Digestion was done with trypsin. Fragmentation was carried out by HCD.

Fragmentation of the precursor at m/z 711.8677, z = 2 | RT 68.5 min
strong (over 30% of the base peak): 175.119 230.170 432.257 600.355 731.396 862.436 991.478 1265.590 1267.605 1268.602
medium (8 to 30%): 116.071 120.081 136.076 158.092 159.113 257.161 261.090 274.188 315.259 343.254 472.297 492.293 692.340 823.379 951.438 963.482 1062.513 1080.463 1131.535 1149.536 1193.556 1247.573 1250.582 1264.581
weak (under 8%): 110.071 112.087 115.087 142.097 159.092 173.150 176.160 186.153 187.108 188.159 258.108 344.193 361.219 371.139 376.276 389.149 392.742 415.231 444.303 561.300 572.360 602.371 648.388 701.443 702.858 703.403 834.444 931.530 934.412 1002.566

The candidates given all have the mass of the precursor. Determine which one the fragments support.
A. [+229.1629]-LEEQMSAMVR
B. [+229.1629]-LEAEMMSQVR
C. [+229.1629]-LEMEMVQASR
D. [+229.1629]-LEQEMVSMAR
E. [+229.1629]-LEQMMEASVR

E, sequence [+229.1629]-LEQMMEASVR. Matched b and y ions stand at 7 for A, 7 for B, 5 for C, 7 for D and 15 for E.

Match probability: 99%
Annotation: {"175.119": "y1", "274.188": "y2", "361.219": "y3", "432.257": "y4", "561.300": "y5", "692.340": "y6", "823.379": "y7", "951.438": "y8", "343.254": "b1", "472.297": "b2", "600.355": "b3", "731.396": "b4", "862.436": "b5", "991.478": "b6", "1062.513": "b7", "158.092": "y1-NH3", "257.161": "y2-NH3", "344.193": "y3-NH3", "415.231": "y4-NH3", "934.412": "y8-NH3", "1131.535": "b8-H2O", "315.259": "a1", "444.303": "a2", "572.360": "a3", "703.403": "a4", "834.444": "a5", "963.482": "a6", "702.858": "p-H2O^2+", "159.113": "SV-CO internal", "187.108": "SV internal", "258.108": "EQ internal", "261.090": "ME internal", "371.139": "EQM-H2O internal", "389.149": "EQM internal", "112.087": "imm(R-NH3)", "230.170": "whole tag"}